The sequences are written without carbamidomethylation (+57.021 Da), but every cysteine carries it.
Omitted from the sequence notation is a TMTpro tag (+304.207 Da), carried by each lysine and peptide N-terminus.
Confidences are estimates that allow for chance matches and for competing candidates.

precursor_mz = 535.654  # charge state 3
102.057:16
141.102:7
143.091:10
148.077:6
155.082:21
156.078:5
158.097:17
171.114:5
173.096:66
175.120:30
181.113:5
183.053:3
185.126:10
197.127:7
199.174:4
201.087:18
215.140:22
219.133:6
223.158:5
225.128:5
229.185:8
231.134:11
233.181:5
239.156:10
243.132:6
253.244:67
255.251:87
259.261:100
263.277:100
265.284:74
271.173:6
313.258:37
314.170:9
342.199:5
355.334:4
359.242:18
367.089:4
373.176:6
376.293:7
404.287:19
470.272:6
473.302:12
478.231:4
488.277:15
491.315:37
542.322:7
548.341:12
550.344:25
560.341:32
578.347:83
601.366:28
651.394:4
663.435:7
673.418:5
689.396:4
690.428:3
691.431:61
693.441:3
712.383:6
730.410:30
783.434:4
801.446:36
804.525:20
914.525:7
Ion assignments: 175.120 y1 +R, 359.242 y3 +AI, 488.277 y4 +E, 601.366 y5 +L, 730.410 y6 +E, 801.446 y7 +A, 914.525 y8 +L, 404.287 b1 +V, 491.315 b2 +S, 578.347 b3 +S, 691.431 b4 +L, 804.525 b5 +L, 271.173 y2-NH3, 470.272 y4-H2O, 783.434 y7-H2O, 473.302 b2-H2O, 560.341 b3-H2O, 673.418 b4-H2O, 376.293 a1, 550.344 a3, 663.435 a4, 314.170 int LAE
Match: VSSLLAELEAIR 99%
Modified residues: only the fixed ones | Formula: C65[13C]7H126N16[15N]2O22 | Calculated monoisotopic mass: 1603.9470 Da | Explained intensity: 38% | Measured neutral mass: 1603.940 Da | Order not fixed by the main ion series: A10-I11

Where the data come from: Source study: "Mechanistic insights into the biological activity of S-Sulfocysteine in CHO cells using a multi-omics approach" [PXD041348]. Source species: Cricetulus griseus. Conditions of this sample: run type: fraction series; strain: CHO-K1 GS; material: cells; extract: tryptic peptides, high pH reversed-phase fraction; fraction: fraction 3. Digestion protease: trypsin. Analysis was carried out on timsTOF Pro.